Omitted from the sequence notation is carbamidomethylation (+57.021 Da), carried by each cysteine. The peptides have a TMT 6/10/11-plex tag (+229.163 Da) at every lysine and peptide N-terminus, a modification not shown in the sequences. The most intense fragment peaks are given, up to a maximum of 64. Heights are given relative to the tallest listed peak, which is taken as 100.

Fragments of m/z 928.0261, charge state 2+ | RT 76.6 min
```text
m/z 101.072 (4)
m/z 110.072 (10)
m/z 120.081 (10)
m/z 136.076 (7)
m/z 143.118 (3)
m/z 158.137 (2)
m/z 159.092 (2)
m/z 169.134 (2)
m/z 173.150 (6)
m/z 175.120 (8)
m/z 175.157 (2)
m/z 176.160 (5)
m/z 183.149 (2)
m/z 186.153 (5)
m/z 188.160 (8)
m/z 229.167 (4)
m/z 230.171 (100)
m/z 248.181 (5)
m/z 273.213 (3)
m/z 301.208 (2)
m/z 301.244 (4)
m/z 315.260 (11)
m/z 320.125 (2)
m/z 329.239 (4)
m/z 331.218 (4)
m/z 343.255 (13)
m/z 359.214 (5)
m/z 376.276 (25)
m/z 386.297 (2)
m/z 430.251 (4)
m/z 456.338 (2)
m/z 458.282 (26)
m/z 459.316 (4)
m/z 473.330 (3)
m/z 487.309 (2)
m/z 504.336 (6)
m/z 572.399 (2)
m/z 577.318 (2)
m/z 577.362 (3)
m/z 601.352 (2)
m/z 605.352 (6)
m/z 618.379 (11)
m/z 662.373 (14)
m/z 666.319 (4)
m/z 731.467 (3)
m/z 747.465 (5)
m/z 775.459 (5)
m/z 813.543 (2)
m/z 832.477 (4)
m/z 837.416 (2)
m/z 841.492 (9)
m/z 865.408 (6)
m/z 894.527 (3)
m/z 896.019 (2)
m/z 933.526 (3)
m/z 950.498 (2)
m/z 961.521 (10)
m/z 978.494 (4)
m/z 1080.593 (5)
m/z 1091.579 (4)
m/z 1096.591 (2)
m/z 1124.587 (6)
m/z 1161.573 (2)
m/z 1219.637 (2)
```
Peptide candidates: {"LDFGIGEYINQK": 0.99}
Modifications: only the fixed ones
Elemental formula: C80[13C]8H137N17[15N]2O24
Cleavages seen: 11 of 11
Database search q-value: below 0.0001
Species: Mus musculus
Residues the ladder does not order: none
Peak assignments: Imm-Q = 101.072, Imm-F = 120.081, Imm-Y = 136.076, intact tag = 230.171, a1 = 315.260, internal DFG = 320.125, b1 = 343.255, y1 = 376.276, b2 = 458.282, y2-NH3 = 487.309, y2 = 504.336, a3 = 577.362, y3-NH3 = 601.352, b3 = 605.352, y3 = 618.379, b4 = 662.373, y4 = 731.467, a5 = 747.465, b5 = 775.459, b6 = 832.477, y5 = 894.527, a7 = 933.526, b7 = 961.521, y7 = 1080.593, a8 = 1096.591, b8 = 1124.587

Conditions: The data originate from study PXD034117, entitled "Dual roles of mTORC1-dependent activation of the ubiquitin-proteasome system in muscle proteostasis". The biological material was derived from Mus musculus. Sample conditions: material: skeletal muscle. Proteins were subjected to digestion with trypsin. Instrument | Q Exactive HF.